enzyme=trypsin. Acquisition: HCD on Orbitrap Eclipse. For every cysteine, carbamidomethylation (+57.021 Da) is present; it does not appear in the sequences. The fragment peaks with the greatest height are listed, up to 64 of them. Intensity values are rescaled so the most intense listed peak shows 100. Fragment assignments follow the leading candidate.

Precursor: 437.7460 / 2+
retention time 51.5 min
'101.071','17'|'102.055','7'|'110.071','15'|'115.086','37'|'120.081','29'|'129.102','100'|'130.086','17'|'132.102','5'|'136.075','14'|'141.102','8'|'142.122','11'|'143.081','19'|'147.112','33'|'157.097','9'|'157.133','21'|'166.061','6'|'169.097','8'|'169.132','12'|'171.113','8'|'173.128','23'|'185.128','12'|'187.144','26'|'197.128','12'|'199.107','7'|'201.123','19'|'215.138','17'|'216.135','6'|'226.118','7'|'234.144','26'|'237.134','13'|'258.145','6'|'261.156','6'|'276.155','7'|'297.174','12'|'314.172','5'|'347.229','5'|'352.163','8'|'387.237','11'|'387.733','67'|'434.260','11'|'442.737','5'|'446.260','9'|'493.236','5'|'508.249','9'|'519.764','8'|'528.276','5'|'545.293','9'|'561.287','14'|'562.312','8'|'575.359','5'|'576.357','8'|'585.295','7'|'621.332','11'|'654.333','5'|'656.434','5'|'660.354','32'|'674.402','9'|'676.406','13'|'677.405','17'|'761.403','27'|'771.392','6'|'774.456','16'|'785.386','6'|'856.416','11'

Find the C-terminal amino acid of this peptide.
K = lysine.

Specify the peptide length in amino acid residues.
The peptide is 8 residues long.

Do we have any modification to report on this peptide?
The answer is no.

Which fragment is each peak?
* 129.102 = y1-H2O
* 147.112 = y1
* 660.354 = y6
* 761.403 = y7
* 187.144 = a2
* 130.086 = y1-NH3
* 215.138 = b2
* 561.287 = y5
* 197.128 = b2-H2O
* 446.260 = y4
* 276.155 = y2
* 102.055 = imm. E
* 258.145 = y2-H2O

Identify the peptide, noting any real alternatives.
1. LTVDGLEK (99%)
Probable second peptide in the scan: GVVHDLQQSISK [z=3] - b2 157.097, y2 234.144, y3 347.229, y4 434.260, b5 508.249, b6 621.332